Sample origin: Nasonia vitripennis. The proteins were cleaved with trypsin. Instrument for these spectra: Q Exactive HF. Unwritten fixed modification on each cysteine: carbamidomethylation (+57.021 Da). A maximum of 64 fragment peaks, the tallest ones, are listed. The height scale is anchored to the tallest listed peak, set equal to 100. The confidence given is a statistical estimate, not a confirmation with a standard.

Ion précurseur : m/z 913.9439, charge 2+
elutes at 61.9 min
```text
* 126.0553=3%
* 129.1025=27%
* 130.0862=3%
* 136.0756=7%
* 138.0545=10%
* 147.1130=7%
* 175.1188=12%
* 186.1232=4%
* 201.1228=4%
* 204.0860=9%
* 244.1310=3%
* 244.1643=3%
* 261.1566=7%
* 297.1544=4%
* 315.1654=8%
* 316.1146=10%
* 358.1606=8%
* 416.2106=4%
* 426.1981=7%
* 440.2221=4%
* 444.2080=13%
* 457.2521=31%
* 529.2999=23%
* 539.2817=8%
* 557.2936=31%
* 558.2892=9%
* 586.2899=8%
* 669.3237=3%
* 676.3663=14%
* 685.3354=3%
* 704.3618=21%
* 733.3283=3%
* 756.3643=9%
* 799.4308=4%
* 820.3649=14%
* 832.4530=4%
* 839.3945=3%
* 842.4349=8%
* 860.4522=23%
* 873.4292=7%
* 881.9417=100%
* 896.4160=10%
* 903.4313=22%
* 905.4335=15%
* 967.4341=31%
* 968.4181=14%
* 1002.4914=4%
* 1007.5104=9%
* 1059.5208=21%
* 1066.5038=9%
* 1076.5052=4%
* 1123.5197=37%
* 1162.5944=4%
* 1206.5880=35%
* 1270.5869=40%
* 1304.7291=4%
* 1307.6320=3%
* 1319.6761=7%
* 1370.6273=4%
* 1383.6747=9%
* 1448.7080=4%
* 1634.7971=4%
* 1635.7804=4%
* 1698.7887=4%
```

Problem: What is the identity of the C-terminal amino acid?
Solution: Arginine, symbol R.

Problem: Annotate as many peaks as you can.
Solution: y1 (175.1188); y4 (457.2521); y5 (586.2899); y6 (733.3283); y7 (820.3649); y8 (967.4341); y9 (1066.5038); y10 (1123.5197); y11 (1270.5869); y12 (1383.6747); y15 (1698.7887); b2 (186.1232); b3 (315.1654); b4 (444.2080); b5 (557.2936); b6 (704.3618); b8 (860.4522); b9 (1007.5104); b12 (1370.6273); y4-NH3 (440.2221); y7-CH4SO (756.3643); y8-CH4SO (903.4313); y10-CH4SO (1059.5208); y11-CH4SO (1206.5880); y12-CH4SO (1319.6761); y13-CH4SO (1448.7080); b3-H2O (297.1544); b4-H2O (426.1981); b5-H2O (539.2817); b8-H2O (842.4349); a4 (416.2106); a5 (529.2999); a6 (676.3663); a8 (832.4530); parent-CH4SO++ (881.9417); parent-NH3++ (905.4335); internal GEE (316.1146)

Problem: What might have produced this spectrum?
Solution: KGEEIFGVFSM(+15.99)EPNAR (prob. 99%)

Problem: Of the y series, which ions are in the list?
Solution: y1, y4, y5, y6, y7, y8, y9, y10, y11, y12 and y15.

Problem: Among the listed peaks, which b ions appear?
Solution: b2, b3, b4, b5, b6, b8, b9 and b12.

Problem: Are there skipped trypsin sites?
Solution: 1 found, after K1.

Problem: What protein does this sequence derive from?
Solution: type I protein arginine methyltransferase (A0A7M7M1N1), residues 340 to 355 (other genes whose proteins hold it: 2).